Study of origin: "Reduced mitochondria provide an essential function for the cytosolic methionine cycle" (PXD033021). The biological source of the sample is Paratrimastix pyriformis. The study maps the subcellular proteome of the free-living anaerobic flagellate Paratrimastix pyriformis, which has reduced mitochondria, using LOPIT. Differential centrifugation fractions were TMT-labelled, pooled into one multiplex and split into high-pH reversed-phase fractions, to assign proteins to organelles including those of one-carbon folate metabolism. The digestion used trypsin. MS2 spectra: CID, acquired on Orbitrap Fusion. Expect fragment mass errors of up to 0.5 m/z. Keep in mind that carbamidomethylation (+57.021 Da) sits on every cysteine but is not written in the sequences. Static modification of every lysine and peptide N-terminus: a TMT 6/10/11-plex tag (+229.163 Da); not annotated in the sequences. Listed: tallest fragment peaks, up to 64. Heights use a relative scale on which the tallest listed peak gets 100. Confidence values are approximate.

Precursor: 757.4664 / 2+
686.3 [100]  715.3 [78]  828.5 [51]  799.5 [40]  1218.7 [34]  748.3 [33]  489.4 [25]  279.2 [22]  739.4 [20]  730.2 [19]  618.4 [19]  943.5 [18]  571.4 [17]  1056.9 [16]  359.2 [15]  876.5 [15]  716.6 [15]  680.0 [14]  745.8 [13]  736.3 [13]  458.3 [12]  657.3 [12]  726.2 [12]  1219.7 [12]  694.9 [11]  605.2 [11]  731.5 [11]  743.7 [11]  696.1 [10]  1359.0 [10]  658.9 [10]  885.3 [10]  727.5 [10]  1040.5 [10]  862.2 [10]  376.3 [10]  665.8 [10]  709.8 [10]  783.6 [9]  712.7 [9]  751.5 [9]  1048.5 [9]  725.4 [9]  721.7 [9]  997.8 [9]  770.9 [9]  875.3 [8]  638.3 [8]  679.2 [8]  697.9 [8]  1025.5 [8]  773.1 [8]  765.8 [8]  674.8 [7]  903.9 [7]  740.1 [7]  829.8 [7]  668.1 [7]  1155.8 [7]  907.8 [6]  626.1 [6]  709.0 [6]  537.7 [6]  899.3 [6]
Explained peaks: 376.3 y1 | 489.4 y2 | 618.4 y3 | 715.3 y4 | 828.5 y5 | 943.5 y6 | 1155.8 y8 | 359.2 b1 | 458.3 b2 | 571.4 b3 | 686.3 b4 | 799.5 b5 | 1025.5 b7 | 748.3 precursor-H2O²⁺
Likeliest peptide: EVLDIPELK, probability 0.99
Mods: only the fixed ones
Elemental formula: C64[13C]8H122N12[15N]2O20
Explained intensity: 45%
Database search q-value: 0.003
Taxon: Paratrimastix pyriformis
Specificity: one end was not made by the enzyme
Residues whose order the peaks leave open: none